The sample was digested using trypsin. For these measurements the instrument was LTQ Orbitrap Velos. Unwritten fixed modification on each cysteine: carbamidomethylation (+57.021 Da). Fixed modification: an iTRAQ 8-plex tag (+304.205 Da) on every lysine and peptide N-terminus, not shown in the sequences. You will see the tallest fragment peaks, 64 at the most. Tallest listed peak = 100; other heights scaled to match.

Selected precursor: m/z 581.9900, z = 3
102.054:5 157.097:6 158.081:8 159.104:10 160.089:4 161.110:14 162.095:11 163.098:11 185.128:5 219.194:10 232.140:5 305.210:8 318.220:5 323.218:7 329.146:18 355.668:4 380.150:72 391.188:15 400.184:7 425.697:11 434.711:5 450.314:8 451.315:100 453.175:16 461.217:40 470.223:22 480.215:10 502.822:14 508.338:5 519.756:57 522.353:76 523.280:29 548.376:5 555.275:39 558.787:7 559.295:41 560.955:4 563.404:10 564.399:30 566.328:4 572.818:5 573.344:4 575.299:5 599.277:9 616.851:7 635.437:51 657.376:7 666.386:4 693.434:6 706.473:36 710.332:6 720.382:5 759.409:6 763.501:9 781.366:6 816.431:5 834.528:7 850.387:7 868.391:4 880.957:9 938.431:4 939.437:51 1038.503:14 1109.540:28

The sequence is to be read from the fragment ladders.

Given a precursor m/z of 581.9900 and a charge of 3+, the neutral mass equals 1742.948 Da.

With water plus a proton (19.018) as the starting point, the y ladder from the C-terminus reads:
y1 451.315: +432.297 = K(+304.21)
y2 522.353: +71.038 = A
y3 635.437: +113.084 = L/I
y4 706.473: +71.036 = A
From: last y ion; to: whole peptide (MH+); difference: 1037.48 = a stretch of undetermined residues

For the b series, read from the N-terminus and start from a proton (1.007):
b(n) 710.332: +709.325 = a stretch of undetermined residues
b(n) 781.366: +71.034 = A
b(n) 868.391: +87.025 = S
b(n) 939.437: +71.046 = A
b(n) 1038.503: +99.066 = V
b(n) 1109.540: +71.037 = A
Last b -> MH+ - H2O (whole peptide): 616.40 = a stretch of undetermined residues

So far the sequence reads [709.325 Da]ASAVALAK, with masses in place of the unread parts. Each L may be isoleucine.

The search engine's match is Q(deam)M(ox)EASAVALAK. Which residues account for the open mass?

709.325: (itraq8)-Q(deam)M(ox)E, 709.326 by calculation
The whole peptide comes to 1742.970 Da, against 1742.948 measured.

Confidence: 0.98
Interpreted peaks: 102.054 imm. E, 305.210 whole tag, 318.220 y3++, 451.315 y1+, 522.353 y2+, 573.344 y9-H2O++, 635.437 y3+, 706.473 y4+, 710.332 b3+, 781.366 b4+, 850.387 b5-H2O+, 868.391 b5+, 939.437 b6+, 1038.503 b7+, 1109.540 b8+